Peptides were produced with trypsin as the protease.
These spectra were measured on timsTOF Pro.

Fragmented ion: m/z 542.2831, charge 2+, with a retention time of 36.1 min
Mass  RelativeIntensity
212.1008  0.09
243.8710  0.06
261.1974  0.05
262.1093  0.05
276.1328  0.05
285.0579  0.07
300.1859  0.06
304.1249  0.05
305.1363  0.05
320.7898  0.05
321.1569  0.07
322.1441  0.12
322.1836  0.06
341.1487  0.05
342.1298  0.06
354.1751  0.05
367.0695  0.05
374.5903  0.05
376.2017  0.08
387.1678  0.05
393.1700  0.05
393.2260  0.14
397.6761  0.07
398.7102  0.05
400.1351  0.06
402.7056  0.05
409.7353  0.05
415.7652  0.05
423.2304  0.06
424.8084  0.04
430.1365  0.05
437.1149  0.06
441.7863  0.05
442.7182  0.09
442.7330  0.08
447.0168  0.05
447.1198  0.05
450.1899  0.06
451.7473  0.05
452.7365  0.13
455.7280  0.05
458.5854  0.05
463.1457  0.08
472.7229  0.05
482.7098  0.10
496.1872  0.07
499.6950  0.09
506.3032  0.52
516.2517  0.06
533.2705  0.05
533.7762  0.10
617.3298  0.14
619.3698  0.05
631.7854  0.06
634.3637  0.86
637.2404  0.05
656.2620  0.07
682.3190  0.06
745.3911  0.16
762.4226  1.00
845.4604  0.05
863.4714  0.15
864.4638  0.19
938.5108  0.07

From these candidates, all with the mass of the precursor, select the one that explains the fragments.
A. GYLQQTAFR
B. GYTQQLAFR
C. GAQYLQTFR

GYTQQLAFR, candidate B. Matching the b and y ions to the spectrum gives 3 for A, 8 for B and 3 for C.

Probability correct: 99%
Explained peaks:
322.18,y(2)
393.23,y(3)
506.30,y(4)
634.36,y(5)
762.42,y(6)
863.47,y(7)
322.14,b(3)
450.19,b(4)
376.20,y(3)-17
617.33,y(5)-17
745.39,y(6)-17
845.46,y(7)-18
423.23,y(7)-18^2+
304.12,b(3)-18
533.27,prec-18^2+
533.78,prec-17^2+